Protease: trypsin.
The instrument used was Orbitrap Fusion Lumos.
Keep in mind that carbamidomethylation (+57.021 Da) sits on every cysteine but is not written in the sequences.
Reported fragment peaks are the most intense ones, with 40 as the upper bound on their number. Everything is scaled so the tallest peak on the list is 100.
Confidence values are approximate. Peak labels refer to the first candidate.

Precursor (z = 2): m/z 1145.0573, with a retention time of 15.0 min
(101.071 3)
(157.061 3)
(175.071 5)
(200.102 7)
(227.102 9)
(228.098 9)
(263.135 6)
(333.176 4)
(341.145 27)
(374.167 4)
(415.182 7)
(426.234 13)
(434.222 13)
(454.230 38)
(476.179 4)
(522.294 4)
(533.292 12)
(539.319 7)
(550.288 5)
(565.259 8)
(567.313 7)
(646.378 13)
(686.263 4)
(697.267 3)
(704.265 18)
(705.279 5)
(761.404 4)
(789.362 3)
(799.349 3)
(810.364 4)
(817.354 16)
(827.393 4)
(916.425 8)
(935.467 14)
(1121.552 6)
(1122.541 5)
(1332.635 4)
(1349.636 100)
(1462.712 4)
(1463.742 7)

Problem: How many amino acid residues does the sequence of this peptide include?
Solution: 21 residues long.

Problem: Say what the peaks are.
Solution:
y3+ +GEK: 333.176
y4+ +T: 434.222
y5+ +V: 533.292
y6+ +I: 646.378
y7+ +D: 761.404
y9+ +SS: 935.467
y10+ +W: 1121.552
y12+ +PM: 1349.636
y13+ +I: 1462.712
b2+ +SS: 175.071
b4+ +AQ: 374.167
b8+: 827.393
b2-H2O+: 157.061
b3-H2O+: 228.098
b7-NH3+: 697.267
b8-NH3+: 810.364
internal AQ: 200.102
internal PE: 227.102
internal PEN: 341.145
internal PMW: 415.182
internal PENL: 454.230
internal WSSD: 476.179
internal PENLI: 567.313
immonium Q: 101.071

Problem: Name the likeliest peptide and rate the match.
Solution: SSAQPENLIPMWSSDIVTGEK, probability 99%

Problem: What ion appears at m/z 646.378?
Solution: For m/z 646.378, the assignment is y6+: the last 6 residues (IVTGEK), charge 1+.

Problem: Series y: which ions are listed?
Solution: y3, y4, y5, y6, y7, y9, y10, y12 and y13.

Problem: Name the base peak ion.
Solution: The m/z 1349.636 peak is y12+, meaning the last 12 residues (PMWSSDIVTGEK), charge 1+.